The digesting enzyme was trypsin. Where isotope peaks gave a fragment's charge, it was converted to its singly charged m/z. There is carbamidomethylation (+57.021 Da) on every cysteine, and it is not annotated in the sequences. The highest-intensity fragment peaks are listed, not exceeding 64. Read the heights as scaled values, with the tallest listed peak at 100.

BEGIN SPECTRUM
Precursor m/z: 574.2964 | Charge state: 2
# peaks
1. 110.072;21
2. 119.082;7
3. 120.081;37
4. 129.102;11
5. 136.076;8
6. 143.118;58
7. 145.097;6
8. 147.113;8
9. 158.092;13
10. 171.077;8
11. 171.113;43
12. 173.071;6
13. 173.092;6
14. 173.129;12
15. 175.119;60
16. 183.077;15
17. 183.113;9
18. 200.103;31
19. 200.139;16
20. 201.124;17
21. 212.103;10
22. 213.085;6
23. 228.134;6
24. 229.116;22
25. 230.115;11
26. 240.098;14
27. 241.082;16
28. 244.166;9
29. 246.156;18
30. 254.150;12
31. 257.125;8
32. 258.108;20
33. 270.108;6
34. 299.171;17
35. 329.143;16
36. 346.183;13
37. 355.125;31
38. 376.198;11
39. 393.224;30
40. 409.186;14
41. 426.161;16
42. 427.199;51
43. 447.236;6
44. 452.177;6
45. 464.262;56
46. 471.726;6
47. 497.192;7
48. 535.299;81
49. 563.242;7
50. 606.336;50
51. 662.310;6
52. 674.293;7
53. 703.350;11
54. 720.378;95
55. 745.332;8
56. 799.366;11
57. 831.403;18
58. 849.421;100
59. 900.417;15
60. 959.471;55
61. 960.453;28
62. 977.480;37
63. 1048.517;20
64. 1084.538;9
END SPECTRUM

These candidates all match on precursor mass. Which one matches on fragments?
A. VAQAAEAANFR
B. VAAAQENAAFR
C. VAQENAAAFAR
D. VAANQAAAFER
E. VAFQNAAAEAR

Answer C: VAQENAAAFAR.

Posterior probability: 0.99
Assigned peaks: y8 (849.42) | y7 (720.38) | y5 (535.30) | y1 (175.12) | a2 (143.12) | y4 (464.26) | y9-H2O (959.47) | y6 (606.34) | b2 (171.11) | F immonium (120.08) | y9 (977.48) | internal AQ (200.10) | y3 (393.22) | y9-NH3 (960.45) | y10 (1048.52) | internal QE (258.11) | y2 (246.16) | b3 (299.17) | internal AQE (329.14) | internal QE-H2O (240.10) | y1-NH3 (158.09) | y3-NH3 (376.20) | y7-NH3 (703.35) | internal QE-CO (230.12) | internal NAA (257.13) | y4-NH3 (447.24)